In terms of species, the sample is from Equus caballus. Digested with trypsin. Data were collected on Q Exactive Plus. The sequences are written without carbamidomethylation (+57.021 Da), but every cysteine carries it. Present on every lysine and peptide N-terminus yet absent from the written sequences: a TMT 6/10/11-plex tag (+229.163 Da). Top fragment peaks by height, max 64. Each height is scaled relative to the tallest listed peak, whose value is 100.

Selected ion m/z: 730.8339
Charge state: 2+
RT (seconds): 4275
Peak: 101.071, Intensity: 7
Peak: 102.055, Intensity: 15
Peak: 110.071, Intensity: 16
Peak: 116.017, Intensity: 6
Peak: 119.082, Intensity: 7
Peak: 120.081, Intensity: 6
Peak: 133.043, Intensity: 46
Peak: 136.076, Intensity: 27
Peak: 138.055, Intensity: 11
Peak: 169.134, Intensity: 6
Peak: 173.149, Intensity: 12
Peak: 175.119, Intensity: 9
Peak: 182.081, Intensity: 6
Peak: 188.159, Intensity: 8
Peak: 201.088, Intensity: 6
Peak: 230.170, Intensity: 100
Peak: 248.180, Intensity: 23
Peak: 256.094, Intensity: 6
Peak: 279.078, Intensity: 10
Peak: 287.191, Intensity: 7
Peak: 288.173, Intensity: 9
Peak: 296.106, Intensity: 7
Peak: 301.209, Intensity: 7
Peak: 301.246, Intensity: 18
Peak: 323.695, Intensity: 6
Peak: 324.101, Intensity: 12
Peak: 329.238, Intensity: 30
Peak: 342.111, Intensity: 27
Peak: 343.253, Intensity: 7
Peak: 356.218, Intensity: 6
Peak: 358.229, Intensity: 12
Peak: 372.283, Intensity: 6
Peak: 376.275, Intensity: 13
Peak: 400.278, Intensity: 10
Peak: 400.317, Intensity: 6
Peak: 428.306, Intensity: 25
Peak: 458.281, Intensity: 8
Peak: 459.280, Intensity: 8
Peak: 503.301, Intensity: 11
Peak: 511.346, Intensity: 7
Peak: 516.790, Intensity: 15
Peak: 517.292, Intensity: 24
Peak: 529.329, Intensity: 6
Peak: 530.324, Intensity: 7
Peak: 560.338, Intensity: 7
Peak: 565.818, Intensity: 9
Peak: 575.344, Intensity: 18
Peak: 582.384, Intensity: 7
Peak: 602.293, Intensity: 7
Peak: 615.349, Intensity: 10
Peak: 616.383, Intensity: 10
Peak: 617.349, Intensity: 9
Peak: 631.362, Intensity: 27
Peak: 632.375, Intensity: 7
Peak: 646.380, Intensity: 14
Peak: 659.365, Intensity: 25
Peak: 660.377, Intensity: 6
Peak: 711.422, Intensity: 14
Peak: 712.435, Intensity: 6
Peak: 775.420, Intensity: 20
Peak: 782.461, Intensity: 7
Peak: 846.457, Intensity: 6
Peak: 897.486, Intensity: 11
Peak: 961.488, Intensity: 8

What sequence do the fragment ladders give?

Precursor m/z = 730.8339, charge = 2+, neutral mass = 1459.653 Da.

Here is the b series, read from the N-terminus and starting from a proton (1.007):
b1 329.238: +328.231 = V with the terminal +229.16
b2 428.306: +99.068 = V
b3 575.344: +147.038 = M(+15.99)
b4 646.380: +71.036 = A
b5 775.420: +129.040 = E
b6 846.457: +71.037 = A
b7 961.488: +115.031 = D
Subtracting water and the last b ion from MH+: 481.16 = an open gap

What the steps support is VVM(ox)AEAD[gap 481.16]; they leave the rest open.

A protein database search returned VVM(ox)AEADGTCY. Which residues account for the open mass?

481.16 Da is GTC(cam)Y, whose residues add up to 481.163.
Calculated mass 1459.653 Da; observed 1459.653 Da.

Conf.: very high, 99%
Annotated peaks:
  230.170 tag ion
  133.043 C(cam) immonium
  329.238 b1
  342.111 y2
  136.076 Y immonium
  428.306 b2
  775.420 b5
  575.344 b3
  301.246 a1
  102.055 E immonium
  646.380 b4
  711.422 b5-CH4SO
  324.101 y2-H2O
  897.486 b7-CH4SO
  961.488 b7
  782.461 b6-CH4SO
  582.384 b4-CH4SO
  511.346 b3-CH4SO
  846.457 b6
  400.317 a2
  182.081 y1